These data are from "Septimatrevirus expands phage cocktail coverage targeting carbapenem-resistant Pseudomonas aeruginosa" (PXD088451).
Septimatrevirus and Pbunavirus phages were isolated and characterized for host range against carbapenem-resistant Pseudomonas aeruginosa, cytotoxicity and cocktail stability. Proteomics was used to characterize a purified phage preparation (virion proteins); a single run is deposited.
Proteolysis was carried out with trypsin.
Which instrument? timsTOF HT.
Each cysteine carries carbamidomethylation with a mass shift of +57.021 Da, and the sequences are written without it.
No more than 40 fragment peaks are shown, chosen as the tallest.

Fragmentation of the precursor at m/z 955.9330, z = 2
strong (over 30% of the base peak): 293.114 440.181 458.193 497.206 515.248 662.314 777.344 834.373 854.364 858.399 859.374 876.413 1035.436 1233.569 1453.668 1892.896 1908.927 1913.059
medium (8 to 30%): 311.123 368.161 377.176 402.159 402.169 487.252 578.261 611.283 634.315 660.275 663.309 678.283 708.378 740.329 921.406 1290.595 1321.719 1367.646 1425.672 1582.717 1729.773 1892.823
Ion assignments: 311.123 (y2 +EY); 458.193 (y3 +F); 678.283 (y5 +GY); 834.373 (y7 +GV); 921.406 (y8 +S); 1035.436 (y9 +N); 402.159 (b4); 515.248 (b5 +I); 662.314 (b6 +F); 777.344 (b7 +D); 876.413 (b8 +V); 1233.569 (b12); 1290.595 (b13 +G); 1453.668 (b14 +Y); 1729.773 (b16 +FE); 293.114 (y2-H2O); 440.181 (y3-H2O); 660.275 (y5-H2O); 858.399 (b8-H2O); 859.374 (b8-NH3); 1582.717 (b15-H2O); 487.252 (a5); 1425.672 (a14); 368.161 (internal-GYF); 497.206 (internal-GYFE)
Assignment: TGENIFDVNSGVGYFEY (0.99)
Elemental formula: C87H119N19O30; Mass error: +7.5 ppm; Explained intensity: 70%; Protein: Phage protein (A0A6M4B7L0); Precursor neutral mass: 1909.851 Da; Specificity: one end was not made by the enzyme; Residues whose order the peaks leave open: T1-N4, G11-V12